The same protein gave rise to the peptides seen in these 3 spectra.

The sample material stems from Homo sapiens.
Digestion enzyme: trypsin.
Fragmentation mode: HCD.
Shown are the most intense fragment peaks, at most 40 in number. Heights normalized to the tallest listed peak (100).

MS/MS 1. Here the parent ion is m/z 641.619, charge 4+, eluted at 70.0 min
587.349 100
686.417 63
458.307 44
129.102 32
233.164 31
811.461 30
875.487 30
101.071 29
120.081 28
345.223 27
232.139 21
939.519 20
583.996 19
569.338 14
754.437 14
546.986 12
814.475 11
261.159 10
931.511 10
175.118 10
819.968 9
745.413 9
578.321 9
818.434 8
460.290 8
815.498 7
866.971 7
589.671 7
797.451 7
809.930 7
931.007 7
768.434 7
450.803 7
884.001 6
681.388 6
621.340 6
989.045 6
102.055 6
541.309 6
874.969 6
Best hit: LFKAKNLIERFFNQQVEILGR - 99%
Fragment assignments:
175.118 y1 +R
232.139 y2 +G
345.223 y3 +L
458.307 y4 +I
587.349 y5 +E
686.417 y6 +V
814.475 y7 +Q
818.434 y13^2+
874.969 y14^2+ +I
931.511 y15^2+ +L
621.340 y15^3+
768.434 y19^3+
261.159 b2 +LF
460.290 b4 +KA
754.437 b12^2+
811.461 b13^2+ +N
541.309 b13^3+
875.487 b14^2+ +Q
583.996 b14^3+
939.519 b15^2+ +Q
989.045 b16^2+ +V
569.338 y5-H2O
797.451 y7-NH3
866.971 b14-NH3^2+
931.007 b15-NH3^2+
233.164 a2
101.071 imm Q
102.055 imm E
120.081 imm F

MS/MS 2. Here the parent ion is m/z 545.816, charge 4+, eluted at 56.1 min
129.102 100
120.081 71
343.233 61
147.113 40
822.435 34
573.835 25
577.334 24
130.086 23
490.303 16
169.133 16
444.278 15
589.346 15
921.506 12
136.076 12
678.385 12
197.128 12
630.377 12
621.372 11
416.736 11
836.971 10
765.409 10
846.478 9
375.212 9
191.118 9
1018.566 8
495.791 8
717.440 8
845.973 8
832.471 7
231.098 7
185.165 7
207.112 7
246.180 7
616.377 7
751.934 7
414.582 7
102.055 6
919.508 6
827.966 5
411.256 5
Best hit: AFRLTKDSVKIVGSTSFPVK - 99%
Fragment assignments:
147.113 y1 +K
246.180 y2 +V
343.233 y3 +P
490.303 y4 +F
577.334 y5 +S
678.385 y6 +T
765.409 y7 +S
822.435 y8 +G
921.506 y9 +V
375.212 b3 +AFR
589.346 b5 +LT
717.440 b6 +K
832.471 b7 +D
416.736 b7^2+
919.508 b8 +S
1018.566 b9 +V
573.835 b10^2+ +K
630.377 b11^2+ +I
751.934 b14^2+ +VGS
845.973 b16^2+ +TS
129.102 y1-H2O
130.086 y1-NH3
621.372 b11-H2O^2+
836.971 b16-H2O^2+
191.118 a2
169.133 internal PV-CO
197.128 internal PV
120.081 imm F
846.478 b16^2+ iso1

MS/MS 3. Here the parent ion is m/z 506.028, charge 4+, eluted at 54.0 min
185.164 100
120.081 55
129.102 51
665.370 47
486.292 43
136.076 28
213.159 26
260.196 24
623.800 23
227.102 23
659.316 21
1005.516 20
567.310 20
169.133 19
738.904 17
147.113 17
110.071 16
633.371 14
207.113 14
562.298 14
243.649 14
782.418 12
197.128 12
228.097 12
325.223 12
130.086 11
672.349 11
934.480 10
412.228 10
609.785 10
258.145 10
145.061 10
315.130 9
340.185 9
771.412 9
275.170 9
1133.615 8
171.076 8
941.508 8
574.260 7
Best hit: IVGSTSFPVKAYVM(+15.99)LHQK - 99%
Fragment assignments:
147.113 y1 +K
275.170 y2 +Q
412.228 y3 +H
672.349 y5 +M(+15.99)L
771.412 y6 +V
934.480 y7 +Y
1005.516 y8 +A
1133.615 y9 +K
567.310 y9^2+
665.370 y11^2+ +PV
738.904 y12^2+ +F
782.418 y13^2+ +S
213.159 b2 +IV
129.102 y1-H2O
130.086 y1-NH3
258.145 y2-NH3
633.371 y11-CH4SO^2+
185.164 a2
145.061 internal GS
169.133 internal PV-CO
197.128 internal PV
325.223 internal PVK
110.071 imm H
120.081 imm F
136.076 imm Y

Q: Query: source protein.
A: Zona pellucida-binding protein 1 (ZPBP, Q9BS86).

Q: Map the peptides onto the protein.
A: AFRLTKDSVKIVGSTSFPVK (52-71), IVGSTSFPVKAYVMLHQK (62-79), LFKAKNLIERFFNQQVEILGR (259-279).

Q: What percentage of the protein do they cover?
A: They cover 49 of 351 residues (14%).